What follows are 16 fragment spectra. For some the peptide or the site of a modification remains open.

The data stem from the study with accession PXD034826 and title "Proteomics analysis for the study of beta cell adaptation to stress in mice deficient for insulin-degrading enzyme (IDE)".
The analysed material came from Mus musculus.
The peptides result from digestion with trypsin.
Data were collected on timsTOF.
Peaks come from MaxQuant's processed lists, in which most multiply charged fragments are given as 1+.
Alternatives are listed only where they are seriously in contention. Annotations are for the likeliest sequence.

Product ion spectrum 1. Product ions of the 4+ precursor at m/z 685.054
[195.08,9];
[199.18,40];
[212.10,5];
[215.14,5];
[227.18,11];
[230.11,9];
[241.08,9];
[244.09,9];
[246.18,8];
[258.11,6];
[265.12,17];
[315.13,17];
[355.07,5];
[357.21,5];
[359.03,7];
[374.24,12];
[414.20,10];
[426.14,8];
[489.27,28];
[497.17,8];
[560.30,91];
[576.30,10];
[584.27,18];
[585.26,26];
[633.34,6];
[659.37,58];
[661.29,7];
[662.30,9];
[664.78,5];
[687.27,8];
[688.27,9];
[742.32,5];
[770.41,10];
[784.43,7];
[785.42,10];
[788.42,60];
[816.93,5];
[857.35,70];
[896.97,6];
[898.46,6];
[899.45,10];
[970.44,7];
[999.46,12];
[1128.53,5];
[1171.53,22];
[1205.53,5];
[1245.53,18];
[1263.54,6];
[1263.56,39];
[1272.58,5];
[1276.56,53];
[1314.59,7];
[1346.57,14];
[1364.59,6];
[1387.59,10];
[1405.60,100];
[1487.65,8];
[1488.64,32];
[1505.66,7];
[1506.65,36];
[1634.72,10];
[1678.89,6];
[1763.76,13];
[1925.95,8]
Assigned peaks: no assignments
Best match: unknown

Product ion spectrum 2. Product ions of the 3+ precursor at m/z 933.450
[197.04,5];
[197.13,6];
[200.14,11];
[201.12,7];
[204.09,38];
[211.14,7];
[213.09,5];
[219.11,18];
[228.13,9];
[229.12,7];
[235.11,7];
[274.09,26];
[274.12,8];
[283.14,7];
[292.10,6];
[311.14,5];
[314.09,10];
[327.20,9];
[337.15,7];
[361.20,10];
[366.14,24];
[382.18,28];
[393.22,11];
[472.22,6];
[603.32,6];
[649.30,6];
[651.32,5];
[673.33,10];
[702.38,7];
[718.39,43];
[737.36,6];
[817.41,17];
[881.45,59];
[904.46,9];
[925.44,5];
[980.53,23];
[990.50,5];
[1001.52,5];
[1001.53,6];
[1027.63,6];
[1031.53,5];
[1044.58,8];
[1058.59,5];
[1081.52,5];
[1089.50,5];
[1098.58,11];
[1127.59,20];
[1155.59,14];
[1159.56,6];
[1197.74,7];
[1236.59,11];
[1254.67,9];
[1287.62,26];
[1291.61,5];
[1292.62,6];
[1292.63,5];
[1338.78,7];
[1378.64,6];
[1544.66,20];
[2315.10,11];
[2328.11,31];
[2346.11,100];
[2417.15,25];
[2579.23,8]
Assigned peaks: 361.20 [y2]; 603.32 [y4]; 904.46 [y7]; 1001.52 [y8]; 1098.58 [y9]; 1155.59 [y10]; 1254.67 [y11]; 1081.52 [y20^2+]; 2346.11 [y22]; 2417.15 [y23]; 219.11 [b2]; 382.18 [b3]; 1544.66 [b15]; 2328.11 [y22-H2O]; 366.14 [int. LD(+37.96)V]
Best match: FAYAPSALEGSPSLDVGPPPFGLEWR with a potassium ion in place of a proton (+37.956 Da) (unlocalised) - 40%

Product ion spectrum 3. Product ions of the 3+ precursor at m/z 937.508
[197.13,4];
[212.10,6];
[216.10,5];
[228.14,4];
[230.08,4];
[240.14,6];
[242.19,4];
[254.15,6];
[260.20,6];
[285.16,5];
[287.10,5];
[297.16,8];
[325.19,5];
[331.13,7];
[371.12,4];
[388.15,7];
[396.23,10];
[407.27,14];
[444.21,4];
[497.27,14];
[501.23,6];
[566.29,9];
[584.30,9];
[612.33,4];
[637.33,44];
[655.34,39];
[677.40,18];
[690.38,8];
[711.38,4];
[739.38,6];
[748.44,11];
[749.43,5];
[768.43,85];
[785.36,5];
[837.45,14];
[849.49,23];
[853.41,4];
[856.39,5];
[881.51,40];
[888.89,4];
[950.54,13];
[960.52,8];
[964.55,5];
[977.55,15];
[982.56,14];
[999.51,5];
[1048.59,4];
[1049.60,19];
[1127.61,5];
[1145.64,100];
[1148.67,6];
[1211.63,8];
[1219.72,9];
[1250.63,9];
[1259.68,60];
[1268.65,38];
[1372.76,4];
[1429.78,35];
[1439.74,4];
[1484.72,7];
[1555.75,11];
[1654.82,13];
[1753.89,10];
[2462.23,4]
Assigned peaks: 260.20 [y2]; 407.27 [y3]; 677.40 [y6]; 748.44 [y7]; 849.49 [y8]; 977.55 [y9]; 1048.59 [y10]; 1145.64 [y11]; 1259.68 [y12]; 1372.76 [y13]; 1429.78 [y14]; 254.15 [b2]; 325.19 [b3]; 396.23 [b4]; 497.27 [b5]; 584.30 [b6]; 655.34 [b7]; 768.43 [b8]; 881.51 [b9]; 982.56 [b10]; 1211.63 [b12]; 1268.65 [b13]; 242.19 [y2-H2O]; 960.52 [y9-NH3]; 566.29 [b6-H2O]; 637.33 [b7-H2O]; 964.55 [b10-H2O]; 212.10 [int. NP]; 216.10 [int. TN]; 228.14 [int. IN]; 230.08 [int. ND]; 240.14 [int. PAA]; 285.16 [int. GIN]; 287.10 [int. NDG]; 297.16 [int. PAQ]; 331.13 [int. TND]; 388.15 [int. TNDG]; 444.21 [int. ITND]
Best match: (+57.02)-VPAATSAIITNDGIGINPAQTAGNVFLK - 75%

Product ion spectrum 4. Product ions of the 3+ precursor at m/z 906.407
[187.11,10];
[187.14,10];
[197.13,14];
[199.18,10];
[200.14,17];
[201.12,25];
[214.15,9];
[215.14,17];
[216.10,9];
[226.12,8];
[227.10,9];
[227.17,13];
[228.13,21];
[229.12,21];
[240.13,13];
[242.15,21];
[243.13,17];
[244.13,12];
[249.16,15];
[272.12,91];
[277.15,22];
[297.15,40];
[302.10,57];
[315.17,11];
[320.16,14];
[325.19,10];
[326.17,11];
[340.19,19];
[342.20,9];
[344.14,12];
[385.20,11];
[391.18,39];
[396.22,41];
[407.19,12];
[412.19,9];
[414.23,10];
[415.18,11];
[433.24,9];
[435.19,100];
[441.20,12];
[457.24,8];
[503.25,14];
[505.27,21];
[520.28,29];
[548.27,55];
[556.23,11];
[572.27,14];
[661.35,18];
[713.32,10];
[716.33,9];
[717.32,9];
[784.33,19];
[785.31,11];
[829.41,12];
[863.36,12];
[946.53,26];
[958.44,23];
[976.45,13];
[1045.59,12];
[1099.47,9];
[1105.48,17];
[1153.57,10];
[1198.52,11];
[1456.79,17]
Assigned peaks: 391.18 [y3]; 863.36 [y7]; 976.45 [y8]; 1105.48 [y9]; 302.10 [b3]; 415.18 [b4]
Best match: DGELPVEDDIDLSDVELDDLEKDE - 90%

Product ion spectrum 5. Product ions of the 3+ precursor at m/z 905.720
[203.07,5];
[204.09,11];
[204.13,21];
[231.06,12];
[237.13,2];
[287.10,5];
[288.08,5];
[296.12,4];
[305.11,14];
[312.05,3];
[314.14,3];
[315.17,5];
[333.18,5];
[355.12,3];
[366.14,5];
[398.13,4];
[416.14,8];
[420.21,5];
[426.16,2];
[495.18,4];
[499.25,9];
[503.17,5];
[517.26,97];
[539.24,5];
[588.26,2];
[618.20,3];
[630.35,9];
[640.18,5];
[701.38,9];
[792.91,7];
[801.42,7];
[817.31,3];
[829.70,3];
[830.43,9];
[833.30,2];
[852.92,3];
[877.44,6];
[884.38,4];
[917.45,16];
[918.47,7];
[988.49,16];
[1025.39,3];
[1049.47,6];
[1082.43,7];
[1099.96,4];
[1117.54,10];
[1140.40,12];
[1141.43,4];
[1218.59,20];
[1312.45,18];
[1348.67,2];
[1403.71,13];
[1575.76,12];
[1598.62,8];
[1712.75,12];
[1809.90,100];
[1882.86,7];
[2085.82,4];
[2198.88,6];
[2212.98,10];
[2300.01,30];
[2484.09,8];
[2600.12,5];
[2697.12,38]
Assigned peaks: no assignments
Best match: no confident match

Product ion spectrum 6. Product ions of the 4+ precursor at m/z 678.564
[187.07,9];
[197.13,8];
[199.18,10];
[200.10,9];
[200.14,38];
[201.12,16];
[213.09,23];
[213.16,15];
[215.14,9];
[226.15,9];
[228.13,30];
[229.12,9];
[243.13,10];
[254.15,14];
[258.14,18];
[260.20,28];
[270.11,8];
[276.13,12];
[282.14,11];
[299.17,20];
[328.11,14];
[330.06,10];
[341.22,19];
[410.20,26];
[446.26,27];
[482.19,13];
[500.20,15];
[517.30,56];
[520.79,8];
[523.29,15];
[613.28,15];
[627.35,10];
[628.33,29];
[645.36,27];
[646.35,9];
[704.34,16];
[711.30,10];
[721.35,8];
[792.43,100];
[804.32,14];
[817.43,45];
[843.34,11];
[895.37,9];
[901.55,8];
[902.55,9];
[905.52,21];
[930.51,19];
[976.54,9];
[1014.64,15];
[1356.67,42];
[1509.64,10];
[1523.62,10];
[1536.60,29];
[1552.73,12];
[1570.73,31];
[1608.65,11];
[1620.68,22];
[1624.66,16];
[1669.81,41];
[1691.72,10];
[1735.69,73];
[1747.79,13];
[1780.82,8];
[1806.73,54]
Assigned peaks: 260.20 [y2]; 446.26 [y4]; 517.30 [y5]; 645.36 [y6]; 792.43 [y7]; 905.52 [y8]; 976.54 [y9]; 1570.73 [y14]; 1669.81 [y15]; 213.09 [b2]; 328.11 [b3]; 500.20 [b5]; 613.28 [b6]; 843.34 [b8]; 1536.60 [b14]; 1735.69 [b16]; 1806.73 [b17]; 627.35 [y6-H2O]; 628.33 [y6-NH3]; 1552.73 [y14-H2O]; 482.19 [b5-H2O]; 187.07 [int. DA]; 200.10 [int. AQ]; 200.14 [int. QV-CO]; 201.12 [int. ID-CO]; 215.14 [int. EL-CO]; 228.13 [int. QV]; 229.12 [int. ID]; 243.13 [int. EL]; 276.13 [int. FQ]; 299.17 [int. AQV]
Best match: DPDTAIDDAQVELDAQALFQAGELK + a calcium ion in place of two protons (+37.947 Da) (site open) - 90%

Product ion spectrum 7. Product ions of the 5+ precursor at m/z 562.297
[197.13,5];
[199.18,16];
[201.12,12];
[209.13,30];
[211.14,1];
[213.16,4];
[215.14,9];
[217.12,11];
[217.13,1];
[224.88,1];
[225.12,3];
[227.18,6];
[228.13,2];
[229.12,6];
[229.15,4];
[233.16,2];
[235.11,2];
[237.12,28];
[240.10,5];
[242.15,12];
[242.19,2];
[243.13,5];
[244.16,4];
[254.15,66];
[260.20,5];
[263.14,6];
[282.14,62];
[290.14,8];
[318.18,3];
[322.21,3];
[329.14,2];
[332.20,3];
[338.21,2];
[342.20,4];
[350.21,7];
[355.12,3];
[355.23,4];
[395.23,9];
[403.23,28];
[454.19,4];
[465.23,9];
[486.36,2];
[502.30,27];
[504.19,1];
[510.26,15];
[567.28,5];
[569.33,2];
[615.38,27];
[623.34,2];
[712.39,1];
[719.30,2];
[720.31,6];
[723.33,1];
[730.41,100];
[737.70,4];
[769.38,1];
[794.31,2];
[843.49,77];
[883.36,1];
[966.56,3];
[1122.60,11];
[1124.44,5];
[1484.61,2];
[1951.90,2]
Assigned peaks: 260.20 [y2]; 486.36 [y4]; 1122.60 [y9]; 737.70 [y18^3+]; 242.15 [b2]; 355.23 [b3]; 242.19 [y2-H2O]; 225.12 [b2-NH3]; 338.21 [b3-NH3]
Best match: LQLLEPFDKWDGKDLEDLQILIK + a calcium ion in place of two protons (+37.947 Da) (site open) - 40%

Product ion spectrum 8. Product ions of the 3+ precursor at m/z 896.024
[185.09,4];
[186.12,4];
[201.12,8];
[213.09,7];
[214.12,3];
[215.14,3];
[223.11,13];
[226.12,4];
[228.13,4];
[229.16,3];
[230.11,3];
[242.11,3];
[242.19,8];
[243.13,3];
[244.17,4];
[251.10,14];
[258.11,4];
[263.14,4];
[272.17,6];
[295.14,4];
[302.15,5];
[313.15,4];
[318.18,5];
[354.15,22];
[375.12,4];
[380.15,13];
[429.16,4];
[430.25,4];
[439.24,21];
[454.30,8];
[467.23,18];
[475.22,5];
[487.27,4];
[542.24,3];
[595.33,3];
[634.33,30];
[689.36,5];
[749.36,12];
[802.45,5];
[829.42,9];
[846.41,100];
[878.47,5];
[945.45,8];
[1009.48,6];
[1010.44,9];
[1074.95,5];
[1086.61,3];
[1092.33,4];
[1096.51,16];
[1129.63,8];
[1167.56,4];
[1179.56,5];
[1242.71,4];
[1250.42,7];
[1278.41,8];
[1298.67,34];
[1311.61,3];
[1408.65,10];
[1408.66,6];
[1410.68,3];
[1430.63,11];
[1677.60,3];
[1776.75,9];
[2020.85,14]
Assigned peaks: 272.17 [y2]; 487.27 [y4]; 634.33 [y5]; 749.36 [y6]; 846.41 [y7]; 1009.48 [y8]; 1096.51 [y9]; 1167.56 [y10]; 1311.61 [y12]; 1408.65 [y13]; 1074.95 [y18^2+]; 375.12 [b4]; 1092.33 [b9]; 1278.41 [b10]; 1677.60 [b15]; 1250.42 [a10]; 242.11 [int. PGS]; 295.14 [int. TNP-H2O]; 313.15 [int. TNP]
Best match: DGSDYEGWC(+57.02)WPGSASYPDFTNPR and a sodium ion in place of a proton (+21.982 Da), position not fixed by the fragments - 90%

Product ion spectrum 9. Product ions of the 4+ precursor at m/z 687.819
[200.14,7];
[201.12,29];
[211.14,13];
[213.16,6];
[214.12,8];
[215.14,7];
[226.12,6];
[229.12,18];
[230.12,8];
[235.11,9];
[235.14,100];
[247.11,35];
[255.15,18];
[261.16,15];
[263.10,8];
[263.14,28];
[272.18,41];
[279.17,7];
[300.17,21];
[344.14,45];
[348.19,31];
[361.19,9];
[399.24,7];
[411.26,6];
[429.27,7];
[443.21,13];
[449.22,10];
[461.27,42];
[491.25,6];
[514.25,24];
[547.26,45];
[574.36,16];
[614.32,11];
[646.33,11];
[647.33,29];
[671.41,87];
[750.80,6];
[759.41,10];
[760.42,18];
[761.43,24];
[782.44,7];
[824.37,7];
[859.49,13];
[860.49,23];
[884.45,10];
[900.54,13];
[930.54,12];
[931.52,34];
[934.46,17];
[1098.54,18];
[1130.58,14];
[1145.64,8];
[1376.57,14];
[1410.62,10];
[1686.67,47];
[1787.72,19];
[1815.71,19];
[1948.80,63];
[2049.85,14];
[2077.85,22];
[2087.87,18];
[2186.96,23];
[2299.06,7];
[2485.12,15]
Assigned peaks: 261.16 [y2]; 348.19 [y3]; 461.27 [y4]; 574.36 [y5]; 671.41 [y6]; 2087.87 [y17]; 2186.96 [y18]; 263.14 [b2]; 449.22 [b3]; 1376.57 [b10]; 1948.80 [b15]; 2077.85 [b16]; 279.17 [y5-NH3^2+]; 782.44 [y7-H2O]; 235.14 [a2]; 2049.85 [a16]; 399.24 [int. VWL]; 411.26 [int. PILS]
Best match: YVWLVYEQEQPLSC(+57.02)DEPILSNK and a calcium ion in place of two protons (+37.947 Da), position not fixed by the fragments - 90%

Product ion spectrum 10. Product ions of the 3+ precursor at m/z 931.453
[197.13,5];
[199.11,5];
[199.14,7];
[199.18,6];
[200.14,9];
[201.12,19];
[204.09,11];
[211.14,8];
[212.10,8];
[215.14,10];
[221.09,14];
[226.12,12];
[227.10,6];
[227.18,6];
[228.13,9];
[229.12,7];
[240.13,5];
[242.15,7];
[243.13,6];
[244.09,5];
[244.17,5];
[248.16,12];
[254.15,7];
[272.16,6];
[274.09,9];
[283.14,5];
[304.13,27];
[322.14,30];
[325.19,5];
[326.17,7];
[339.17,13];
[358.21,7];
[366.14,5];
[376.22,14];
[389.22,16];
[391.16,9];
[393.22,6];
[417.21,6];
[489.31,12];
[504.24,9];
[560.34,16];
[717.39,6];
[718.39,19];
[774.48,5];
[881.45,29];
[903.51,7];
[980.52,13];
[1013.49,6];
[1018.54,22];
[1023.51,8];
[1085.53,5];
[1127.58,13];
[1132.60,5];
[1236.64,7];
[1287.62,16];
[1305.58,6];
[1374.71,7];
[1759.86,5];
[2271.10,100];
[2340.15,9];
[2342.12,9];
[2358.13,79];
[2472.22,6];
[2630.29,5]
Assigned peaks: 248.16 [y2]; 376.22 [y3]; 489.31 [y4]; 560.34 [y5]; 774.48 [y7]; 903.51 [y8]; 1018.54 [y9]; 1374.71 [y12]; 2271.10 [y20]; 2358.13 [y21]; 221.09 [b2]; 322.14 [b3]; 1305.58 [b12]; 358.21 [y3-H2O]; 272.16 [y5-NH3^2+]; 2340.15 [y21-H2O]; 304.13 [b3-H2O]; 417.21 [b4-H2O]; 504.24 [b5-H2O]; 197.13 [int. TI-H2O]; 200.14 [int. NL-CO]; 201.12 [int. IS]; 215.14 [int. TI]; 228.13 [int. NL]; 229.12 [int. LD]; 242.15 [int. LQ]; 243.13 [int. LE]; 244.09 [int. EN]
Best match: YGTISPEEGVSYLENLDETIALQTK and a sodium ion in place of a proton (+21.982 Da), position not fixed by the fragments - 90%

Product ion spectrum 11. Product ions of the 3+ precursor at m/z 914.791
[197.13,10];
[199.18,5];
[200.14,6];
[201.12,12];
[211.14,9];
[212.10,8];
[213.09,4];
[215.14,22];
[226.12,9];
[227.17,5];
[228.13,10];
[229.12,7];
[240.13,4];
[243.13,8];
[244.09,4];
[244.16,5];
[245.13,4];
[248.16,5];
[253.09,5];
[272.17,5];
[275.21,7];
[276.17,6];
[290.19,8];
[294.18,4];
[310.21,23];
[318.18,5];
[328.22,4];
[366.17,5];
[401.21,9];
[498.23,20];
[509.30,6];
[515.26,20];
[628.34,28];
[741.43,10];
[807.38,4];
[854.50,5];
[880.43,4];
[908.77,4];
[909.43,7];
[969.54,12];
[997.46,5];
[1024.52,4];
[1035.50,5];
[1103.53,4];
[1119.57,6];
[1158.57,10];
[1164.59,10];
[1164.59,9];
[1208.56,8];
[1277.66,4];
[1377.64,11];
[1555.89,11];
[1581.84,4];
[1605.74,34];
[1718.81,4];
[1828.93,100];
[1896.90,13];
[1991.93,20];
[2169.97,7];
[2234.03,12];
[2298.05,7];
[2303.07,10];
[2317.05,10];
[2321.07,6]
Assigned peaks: 275.21 [y2]; 509.30 [y4]; 1024.52 [y9]; 1896.90 [y17]; 215.14 [b2]; 328.22 [b3]; 1377.64 [b13]; 1605.74 [b15]; 1718.81 [b16]; 1991.93 [b19]; 2234.03 [b21]; 2321.07 [b22]; 2298.05 [y21-H2O]; 197.13 [b2-H2O]; 310.21 [b3-H2O]; 2303.07 [b22-H2O]; 908.77 [prec-H2O^3+]; 226.12 [int. APG]
Best match: LTLVC(+57.02)STAPGPLELDLTGDLESFKK + a calcium ion in place of two protons (+37.947 Da) (site open) - 40%

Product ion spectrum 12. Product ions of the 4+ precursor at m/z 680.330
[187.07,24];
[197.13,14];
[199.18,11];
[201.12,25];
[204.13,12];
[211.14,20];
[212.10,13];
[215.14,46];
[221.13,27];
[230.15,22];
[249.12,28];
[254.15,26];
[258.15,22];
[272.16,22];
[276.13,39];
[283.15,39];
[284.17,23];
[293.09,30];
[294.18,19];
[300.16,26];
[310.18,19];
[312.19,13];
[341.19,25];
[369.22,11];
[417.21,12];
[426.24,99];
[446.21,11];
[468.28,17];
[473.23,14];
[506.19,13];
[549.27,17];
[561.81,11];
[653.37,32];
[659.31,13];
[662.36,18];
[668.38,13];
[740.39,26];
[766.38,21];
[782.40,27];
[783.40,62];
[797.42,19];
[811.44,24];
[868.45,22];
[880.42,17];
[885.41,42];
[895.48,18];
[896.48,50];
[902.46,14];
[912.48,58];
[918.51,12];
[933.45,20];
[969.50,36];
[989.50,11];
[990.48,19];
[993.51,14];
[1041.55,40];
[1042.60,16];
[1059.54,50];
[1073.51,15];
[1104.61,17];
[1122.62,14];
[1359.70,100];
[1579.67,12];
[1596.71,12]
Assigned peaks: 284.17 [y2]; 740.39 [y6]; 811.44 [y7]; 912.48 [y8]; 1122.62 [y10]; 561.81 [y10^2+]; 276.13 [b2]; 506.19 [b4]; 1104.61 [y10-H2O]; 1579.67 [b14-NH3]
Best match: FQDDPDGLH(+57.02)QLDGTPLTAEDIVHK - 25%; FQDDPDGLHQLD(+57.02)GTPLTAEDIVHK - 5%; FQDDPD(+57.02)GLHQLDGTPLTAEDIVHK - 5%

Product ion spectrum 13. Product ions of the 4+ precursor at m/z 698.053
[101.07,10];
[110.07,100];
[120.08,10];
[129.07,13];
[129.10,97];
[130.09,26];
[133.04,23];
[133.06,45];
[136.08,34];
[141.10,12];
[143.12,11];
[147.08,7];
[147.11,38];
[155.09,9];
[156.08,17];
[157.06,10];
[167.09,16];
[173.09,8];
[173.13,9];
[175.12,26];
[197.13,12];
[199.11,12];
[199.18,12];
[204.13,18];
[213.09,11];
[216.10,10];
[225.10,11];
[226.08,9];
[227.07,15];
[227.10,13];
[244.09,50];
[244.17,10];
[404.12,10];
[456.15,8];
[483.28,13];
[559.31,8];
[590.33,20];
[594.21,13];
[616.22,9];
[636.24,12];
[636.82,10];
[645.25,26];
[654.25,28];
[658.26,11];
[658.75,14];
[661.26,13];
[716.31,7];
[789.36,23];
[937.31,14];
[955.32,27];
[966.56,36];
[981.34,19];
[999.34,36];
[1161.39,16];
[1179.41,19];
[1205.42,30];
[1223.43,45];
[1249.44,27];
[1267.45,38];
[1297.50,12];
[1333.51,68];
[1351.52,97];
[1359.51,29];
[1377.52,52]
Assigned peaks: 147.11 [y1]; 716.31 [y6]; 244.09 [b2]; 404.12 [b3]; 129.10 [y1-H2O]; 130.09 [y1-NH3]; 226.08 [b2-H2O]; 227.07 [b2-NH3]; 216.10 [a2]; 101.07 [immonium Q]; 110.07 [immonium H]; 133.04 [immonium C(cam)]; 136.08 [immonium Y]
Best match: DQC(+57.02)PGDRPEHPEAGGIYH(+57.02)C(+57.02)HNSAK - 15%; DQC(+57.02)PGDRPEH(+57.02)PEAGGIYHC(+57.02)HNSAK - 15%

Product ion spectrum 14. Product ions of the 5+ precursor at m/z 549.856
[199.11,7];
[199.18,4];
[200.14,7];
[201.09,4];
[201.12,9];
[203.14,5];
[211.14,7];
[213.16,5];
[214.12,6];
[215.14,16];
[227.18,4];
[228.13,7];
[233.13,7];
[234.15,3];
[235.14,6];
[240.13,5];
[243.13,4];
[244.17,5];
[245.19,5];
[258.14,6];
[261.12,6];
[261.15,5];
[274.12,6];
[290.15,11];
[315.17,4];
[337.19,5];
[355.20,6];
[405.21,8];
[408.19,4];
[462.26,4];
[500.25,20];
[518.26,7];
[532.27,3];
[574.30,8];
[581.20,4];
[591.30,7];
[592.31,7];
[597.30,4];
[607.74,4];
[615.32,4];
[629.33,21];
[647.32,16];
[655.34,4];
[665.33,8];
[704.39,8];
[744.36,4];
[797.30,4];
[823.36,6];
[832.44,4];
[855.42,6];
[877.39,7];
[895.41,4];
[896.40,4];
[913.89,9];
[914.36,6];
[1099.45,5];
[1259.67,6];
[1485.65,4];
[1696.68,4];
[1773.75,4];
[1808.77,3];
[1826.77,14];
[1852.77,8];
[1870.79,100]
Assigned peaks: 290.15 [y2]; 629.33 [y5]; 315.17 [y5^2+]; 1773.75 [y14]; 1870.79 [y15]; 258.14 [b2]; 355.20 [b3]; 518.26 [b4]; 665.33 [b5]; 1852.77 [y15-H2O]; 240.13 [b2-H2O]; 337.19 [b3-H2O]; 500.25 [b4-H2O]; 647.32 [b5-H2O]; 744.36 [b6-H2O]; 211.14 [int. PI]; 214.12 [int. NV]; 215.14 [int. LE-CO]; 233.13 [int. PY-CO]; 243.13 [int. LE]; 261.12 [int. PY]; 408.19 [int. PYF]
Best match: EKPYFPIPEDC(+57.02)TFIQNVPLEDR + a calcium ion in place of two protons (+37.947 Da) (site open) - 40%

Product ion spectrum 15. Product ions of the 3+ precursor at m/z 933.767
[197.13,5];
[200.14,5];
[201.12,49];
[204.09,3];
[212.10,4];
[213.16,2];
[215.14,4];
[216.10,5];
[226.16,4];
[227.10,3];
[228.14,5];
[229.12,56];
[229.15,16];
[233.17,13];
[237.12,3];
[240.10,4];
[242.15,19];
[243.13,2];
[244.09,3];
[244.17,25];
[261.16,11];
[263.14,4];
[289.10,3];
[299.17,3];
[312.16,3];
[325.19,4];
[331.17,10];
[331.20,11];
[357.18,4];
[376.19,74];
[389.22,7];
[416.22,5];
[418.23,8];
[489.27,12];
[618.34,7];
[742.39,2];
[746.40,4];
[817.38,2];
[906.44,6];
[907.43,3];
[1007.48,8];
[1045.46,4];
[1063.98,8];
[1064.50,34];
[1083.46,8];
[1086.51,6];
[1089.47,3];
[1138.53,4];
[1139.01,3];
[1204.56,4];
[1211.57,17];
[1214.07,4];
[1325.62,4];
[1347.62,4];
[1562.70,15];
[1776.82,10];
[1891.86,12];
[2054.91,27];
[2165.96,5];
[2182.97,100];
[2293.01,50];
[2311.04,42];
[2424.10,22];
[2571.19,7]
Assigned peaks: 244.17 [y2]; 331.20 [y3]; 418.23 [y4]; 618.34 [y6]; 746.40 [y7]; 906.44 [y8]; 1007.48 [y9]; 1064.50 [y10]; 1211.57 [y11]; 1325.62 [y12]; 1891.86 [y17]; 2054.91 [y18]; 2182.97 [y20]; 2311.04 [y21]; 2424.10 [y22]; 2571.19 [y23]; 229.12 [b2]; 376.19 [b3]; 489.27 [b4]; 1045.46 [b9]; 226.16 [y2-H2O]; 2165.96 [y20-NH3]; 2293.01 [y21-H2O]; 201.12 [a2]; 197.13 [int. TI-H2O]; 215.14 [int. TI]; 216.10 [int. SQ]; 233.17 [int. LF-CO]; 242.15 [int. LQ]; 261.16 [int. LF]; 289.10 [int. C(+57.02)Q]; 299.17 [int. LQG]; 389.22 [int. FLQ]
Best match: DLFLQGAYDTISQNFGTC(+57.02)QSLSSPK with a sodium ion in place of a proton (+21.982 Da) (unlocalised) - 90%

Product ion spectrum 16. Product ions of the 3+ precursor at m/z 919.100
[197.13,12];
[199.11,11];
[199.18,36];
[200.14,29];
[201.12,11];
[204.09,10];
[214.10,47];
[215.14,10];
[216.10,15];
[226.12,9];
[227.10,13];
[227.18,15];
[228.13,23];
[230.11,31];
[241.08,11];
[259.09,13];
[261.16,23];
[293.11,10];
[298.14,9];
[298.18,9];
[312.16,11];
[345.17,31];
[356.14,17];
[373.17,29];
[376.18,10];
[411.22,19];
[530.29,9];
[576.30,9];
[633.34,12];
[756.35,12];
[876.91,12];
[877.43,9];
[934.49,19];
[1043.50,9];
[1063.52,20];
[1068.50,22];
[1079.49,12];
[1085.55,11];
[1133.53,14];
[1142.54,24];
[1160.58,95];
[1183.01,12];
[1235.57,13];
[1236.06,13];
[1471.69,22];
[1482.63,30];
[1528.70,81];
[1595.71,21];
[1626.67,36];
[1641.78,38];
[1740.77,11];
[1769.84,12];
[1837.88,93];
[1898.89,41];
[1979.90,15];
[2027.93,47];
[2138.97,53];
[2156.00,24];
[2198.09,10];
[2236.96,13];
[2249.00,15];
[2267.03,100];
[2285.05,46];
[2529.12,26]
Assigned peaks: 261.16 [y2]; 376.18 [y3]; 576.30 [y5]; 934.49 [y9]; 1063.52 [y10]; 1160.58 [y11]; 1068.50 [y20^2+]; 2529.12 [y23]; 227.18 [b2]; 1482.63 [b13]; 1595.71 [b14]; 1979.90 [b18]; 199.18 [a2]; 298.14 [int. EPA]
Best match: LIDDYGVEEEPAELPEGTSLTVDNK with a sodium ion in place of a proton (+21.982 Da); the site is not settled - 40%